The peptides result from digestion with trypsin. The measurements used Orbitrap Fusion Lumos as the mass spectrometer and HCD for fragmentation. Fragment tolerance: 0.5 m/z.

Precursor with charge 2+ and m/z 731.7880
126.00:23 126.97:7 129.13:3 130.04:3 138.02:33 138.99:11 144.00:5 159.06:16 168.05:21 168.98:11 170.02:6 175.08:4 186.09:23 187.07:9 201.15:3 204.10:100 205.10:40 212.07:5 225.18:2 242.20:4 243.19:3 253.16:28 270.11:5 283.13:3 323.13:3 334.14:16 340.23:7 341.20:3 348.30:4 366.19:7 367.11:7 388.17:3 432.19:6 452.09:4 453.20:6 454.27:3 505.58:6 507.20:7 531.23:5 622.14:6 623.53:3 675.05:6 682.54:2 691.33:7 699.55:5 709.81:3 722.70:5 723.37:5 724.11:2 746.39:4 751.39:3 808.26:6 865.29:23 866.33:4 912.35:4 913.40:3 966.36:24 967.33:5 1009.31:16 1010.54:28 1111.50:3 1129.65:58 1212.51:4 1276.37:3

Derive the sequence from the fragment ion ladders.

The precursor ion (m/z 731.7880, charge 2+) has a neutral mass of 1461.561 Da.

Start at 19.018 (water plus a proton) and follow the y series from the C-terminus:
y1 175.08: +156.06 = R
y ion 507.20: +332.12 = an open gap
y ion 622.14: +114.94 = D
y ion 751.39: +129.25 = E
y ion 808.26: +56.87 = G
y ion 865.29: +57.03 = G
y ion 966.36: +101.07 = T
y ion 1129.65: +163.29 = Y
y ion 1276.37: +146.72 = possibly F, or M(+15.99)
Subtracting the last y ion from MH+: 186.20 = W

From these steps alone: W<gap 146.72>YTGGED<gap 332.12>R.

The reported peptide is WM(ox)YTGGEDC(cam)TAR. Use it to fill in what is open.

146.72: M(ox), 147.035 by calculation
332.12: C(cam)TA, 332.115 by calculation
Whole peptide: calculated 1461.565 Da, measured 1461.561.

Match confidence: 99%
Assignments:
y1 175.08
b2 334.14
y4 507.20
y5 622.14
y6 751.39
y7 808.26
y8 865.29
y8 M+1 866.33
y9 966.36
y9 M+1 967.33
y10-18 1111.50
y10 1129.65
y11 1276.37